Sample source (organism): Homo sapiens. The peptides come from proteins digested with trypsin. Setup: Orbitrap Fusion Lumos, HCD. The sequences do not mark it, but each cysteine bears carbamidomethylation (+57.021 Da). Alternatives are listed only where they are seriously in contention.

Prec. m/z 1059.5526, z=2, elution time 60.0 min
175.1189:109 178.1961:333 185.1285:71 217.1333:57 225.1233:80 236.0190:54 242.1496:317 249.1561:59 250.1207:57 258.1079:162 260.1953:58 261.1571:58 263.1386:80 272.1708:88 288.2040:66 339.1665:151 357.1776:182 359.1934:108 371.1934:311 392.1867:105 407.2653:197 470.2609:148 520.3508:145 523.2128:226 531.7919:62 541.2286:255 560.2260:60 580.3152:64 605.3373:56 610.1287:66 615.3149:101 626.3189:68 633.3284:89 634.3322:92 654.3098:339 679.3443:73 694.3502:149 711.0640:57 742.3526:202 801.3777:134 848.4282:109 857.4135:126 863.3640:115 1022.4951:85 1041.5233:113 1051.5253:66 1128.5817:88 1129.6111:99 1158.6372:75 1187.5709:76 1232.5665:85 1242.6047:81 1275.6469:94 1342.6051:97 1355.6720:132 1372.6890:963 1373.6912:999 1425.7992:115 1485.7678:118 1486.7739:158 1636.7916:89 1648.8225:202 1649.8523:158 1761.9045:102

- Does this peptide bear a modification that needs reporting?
  No reportable modification.

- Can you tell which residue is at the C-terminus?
  The residue is lysine (K).

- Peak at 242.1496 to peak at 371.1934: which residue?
  Observed 129.0438, residue mass 129.0426, matched to glutamate (E).

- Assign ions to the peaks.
  225.1233,b2-NH3
242.1496,b2
339.1665,int(QEV-H2O)
357.1776,int(QEV)
371.1934,b3
470.2609,b4
580.3152,y5
615.3149,b5-H2O
633.3284,b5
679.3443,int(PFSAIY)
694.3502,y6
857.4135,y7
1041.5233,y9
1128.5817,y10
1275.6469,y11
1355.6720,y12-NH3
1372.6890,y12
1373.6912,y12 iso1
1485.7678,y13
1486.7739,y13 iso1
1648.8225,y14

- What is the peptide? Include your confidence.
  IQEVYIPFSAIYNTQGFK
Posterior probability: 0.99

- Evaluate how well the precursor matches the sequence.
  Calculated m/z: 1059.5489; error: +3.4 ppm.

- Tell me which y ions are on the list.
  y5, y6, y7, y9, y10, y11, y12, y13 and y14.

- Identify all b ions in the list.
  b2, b3, b4 and b5.